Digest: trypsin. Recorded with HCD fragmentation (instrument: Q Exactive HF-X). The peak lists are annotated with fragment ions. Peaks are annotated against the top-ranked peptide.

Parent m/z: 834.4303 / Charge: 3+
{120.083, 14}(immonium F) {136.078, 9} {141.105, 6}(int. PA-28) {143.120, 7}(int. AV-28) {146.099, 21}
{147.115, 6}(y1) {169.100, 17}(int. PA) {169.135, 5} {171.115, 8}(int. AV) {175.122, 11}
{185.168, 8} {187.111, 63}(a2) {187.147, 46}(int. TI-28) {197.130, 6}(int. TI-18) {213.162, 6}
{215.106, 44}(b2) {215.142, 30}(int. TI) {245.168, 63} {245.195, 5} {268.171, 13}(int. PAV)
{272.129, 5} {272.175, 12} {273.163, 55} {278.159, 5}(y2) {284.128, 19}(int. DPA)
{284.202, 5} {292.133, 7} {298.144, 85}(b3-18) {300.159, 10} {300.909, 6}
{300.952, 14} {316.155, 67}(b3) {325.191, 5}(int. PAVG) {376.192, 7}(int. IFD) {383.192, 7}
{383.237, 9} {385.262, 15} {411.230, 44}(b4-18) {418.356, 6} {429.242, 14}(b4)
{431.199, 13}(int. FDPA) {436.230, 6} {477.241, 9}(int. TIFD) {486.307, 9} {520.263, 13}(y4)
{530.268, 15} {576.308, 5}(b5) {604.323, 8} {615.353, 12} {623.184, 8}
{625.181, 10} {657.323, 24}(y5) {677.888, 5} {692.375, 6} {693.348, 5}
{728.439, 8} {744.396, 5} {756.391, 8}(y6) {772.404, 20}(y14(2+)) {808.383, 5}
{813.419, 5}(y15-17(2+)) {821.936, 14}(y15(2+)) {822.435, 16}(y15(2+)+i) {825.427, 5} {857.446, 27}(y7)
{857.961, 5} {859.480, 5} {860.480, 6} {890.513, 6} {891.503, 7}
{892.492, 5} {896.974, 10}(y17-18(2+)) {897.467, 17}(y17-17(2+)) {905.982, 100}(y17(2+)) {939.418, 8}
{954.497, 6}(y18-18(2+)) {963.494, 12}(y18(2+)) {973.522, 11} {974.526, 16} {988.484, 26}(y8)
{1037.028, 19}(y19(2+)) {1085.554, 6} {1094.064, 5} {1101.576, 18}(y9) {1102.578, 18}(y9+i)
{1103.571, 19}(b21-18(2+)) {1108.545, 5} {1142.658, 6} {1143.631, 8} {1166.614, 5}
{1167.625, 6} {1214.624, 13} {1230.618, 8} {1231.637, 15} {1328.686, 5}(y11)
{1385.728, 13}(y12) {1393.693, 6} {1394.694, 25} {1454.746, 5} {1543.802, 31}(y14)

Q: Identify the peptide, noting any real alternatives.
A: DVTIFDPAVGTGNLLMTVHNQMK
Conf.: 90%

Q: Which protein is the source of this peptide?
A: Class I SAM-dependent methyltransferase (BTBSAS_10280, A0A1D2LXR1, Brochothrix thermosphacta), residues 120 to 142.

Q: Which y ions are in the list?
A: y1, y2, y4, y5, y6, y7, y8, y9, y11, y12, y14, y15, y17, y18 and y19.

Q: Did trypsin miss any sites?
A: No missed sites.